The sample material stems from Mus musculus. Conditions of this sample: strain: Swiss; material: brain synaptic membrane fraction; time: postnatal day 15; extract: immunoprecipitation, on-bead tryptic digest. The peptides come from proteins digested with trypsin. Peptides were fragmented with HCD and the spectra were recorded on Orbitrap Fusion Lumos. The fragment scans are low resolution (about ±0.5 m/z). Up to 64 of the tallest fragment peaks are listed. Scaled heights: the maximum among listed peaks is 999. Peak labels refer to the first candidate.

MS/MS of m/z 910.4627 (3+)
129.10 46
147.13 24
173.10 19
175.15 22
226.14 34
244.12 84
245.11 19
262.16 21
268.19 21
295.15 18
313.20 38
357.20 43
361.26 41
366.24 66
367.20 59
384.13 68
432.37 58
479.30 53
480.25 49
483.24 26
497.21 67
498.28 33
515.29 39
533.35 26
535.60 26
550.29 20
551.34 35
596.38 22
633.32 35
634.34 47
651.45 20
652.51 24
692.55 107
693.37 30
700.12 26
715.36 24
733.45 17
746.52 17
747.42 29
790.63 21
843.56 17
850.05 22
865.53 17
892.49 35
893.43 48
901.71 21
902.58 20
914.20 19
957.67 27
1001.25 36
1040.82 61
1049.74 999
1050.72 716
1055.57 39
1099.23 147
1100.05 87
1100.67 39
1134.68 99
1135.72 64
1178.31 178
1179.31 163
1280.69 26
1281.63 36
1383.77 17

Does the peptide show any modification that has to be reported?
Negative.

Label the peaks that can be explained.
{"y6": 715.36, "y7": 843.56, "y12": 1383.77, "y12++": 692.55, "y15++": 850.05, "y17++": 957.67, "y18++": 1001.25, "y19++": 1049.74, "y20++": 1099.23, "y21++": 1134.68, "b3": 262.16, "b6": 533.35, "b3-H2O": 244.12, "b6-H2O": 515.29, "a2": 147.13, "y22++ or b23++": 1178.31}

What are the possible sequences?
SSSISAVPSSQSLDSVQPEQSRPVTR (secure, 99%)

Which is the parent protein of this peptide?
Microtubule-associated tumor suppressor candidate 2 homolog (Mtus2, Q3UHD3), residues 841 to 866.

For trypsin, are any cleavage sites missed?
There are none.

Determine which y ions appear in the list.
y6, y7, y12, y15, y17, y18, y19, y20 and y21.

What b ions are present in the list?
b3 and b6.